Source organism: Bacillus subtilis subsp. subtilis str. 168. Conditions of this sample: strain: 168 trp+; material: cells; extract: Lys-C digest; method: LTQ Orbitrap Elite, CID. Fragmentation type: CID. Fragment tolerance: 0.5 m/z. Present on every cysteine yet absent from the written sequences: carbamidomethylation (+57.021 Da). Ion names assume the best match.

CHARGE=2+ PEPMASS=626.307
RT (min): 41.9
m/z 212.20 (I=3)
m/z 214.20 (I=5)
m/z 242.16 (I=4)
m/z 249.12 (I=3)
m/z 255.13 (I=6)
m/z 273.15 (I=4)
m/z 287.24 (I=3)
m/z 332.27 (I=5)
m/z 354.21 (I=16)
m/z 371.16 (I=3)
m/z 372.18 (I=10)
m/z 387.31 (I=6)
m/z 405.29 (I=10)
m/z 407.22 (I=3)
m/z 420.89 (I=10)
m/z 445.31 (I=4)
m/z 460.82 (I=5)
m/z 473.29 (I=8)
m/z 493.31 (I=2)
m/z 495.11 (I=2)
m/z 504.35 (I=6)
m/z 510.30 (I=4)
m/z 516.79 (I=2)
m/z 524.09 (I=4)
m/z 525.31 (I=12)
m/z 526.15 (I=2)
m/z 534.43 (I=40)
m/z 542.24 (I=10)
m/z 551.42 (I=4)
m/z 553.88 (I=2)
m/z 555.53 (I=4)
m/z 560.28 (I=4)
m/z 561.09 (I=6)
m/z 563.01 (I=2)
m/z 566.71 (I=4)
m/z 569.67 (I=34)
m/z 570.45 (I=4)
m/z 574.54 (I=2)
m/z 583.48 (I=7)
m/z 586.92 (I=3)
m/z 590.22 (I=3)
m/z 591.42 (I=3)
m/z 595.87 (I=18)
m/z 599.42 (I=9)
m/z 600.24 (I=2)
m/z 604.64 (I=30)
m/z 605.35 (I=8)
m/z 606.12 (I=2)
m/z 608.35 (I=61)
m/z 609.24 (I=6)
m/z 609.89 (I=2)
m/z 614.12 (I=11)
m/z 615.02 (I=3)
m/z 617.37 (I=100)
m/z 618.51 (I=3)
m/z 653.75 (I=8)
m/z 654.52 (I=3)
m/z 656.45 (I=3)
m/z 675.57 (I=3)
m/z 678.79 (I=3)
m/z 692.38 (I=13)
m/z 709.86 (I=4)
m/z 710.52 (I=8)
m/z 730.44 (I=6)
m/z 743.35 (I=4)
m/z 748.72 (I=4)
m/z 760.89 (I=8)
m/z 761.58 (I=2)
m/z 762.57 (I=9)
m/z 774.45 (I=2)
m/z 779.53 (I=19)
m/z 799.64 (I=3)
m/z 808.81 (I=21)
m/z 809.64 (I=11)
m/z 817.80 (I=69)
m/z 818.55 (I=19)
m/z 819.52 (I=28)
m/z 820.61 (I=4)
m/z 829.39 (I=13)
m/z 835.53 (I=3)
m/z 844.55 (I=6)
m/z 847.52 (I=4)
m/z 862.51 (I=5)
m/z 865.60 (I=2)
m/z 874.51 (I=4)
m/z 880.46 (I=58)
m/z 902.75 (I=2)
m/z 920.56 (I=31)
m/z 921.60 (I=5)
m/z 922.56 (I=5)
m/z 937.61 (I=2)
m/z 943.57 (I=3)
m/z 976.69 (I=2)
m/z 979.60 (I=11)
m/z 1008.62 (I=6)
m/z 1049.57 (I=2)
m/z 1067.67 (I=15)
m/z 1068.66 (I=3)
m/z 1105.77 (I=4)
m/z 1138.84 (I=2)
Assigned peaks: 617.37 p-H2O++, 880.46 y8, 569.67 y11++, 819.52 a9, 779.53 y7, 354.21 b4-H2O, 829.39 b9-H2O, 692.38 y6, 979.60 y9, 542.24 b6-H2O, 405.29 y3, 372.18 b4, 473.29 b5, 605.35 y5, 730.44 b8-H2O, 255.13 b3-H2O, 504.35 y4, 862.51 y8-H2O, 445.31 a5, 273.15 b3, 560.28 b6, 847.52 b9
Possible peptides:
#1 [Carbamyl]-AGTVTSSTVEEK (0.80)
Measured neutral mass: 1250.599 Da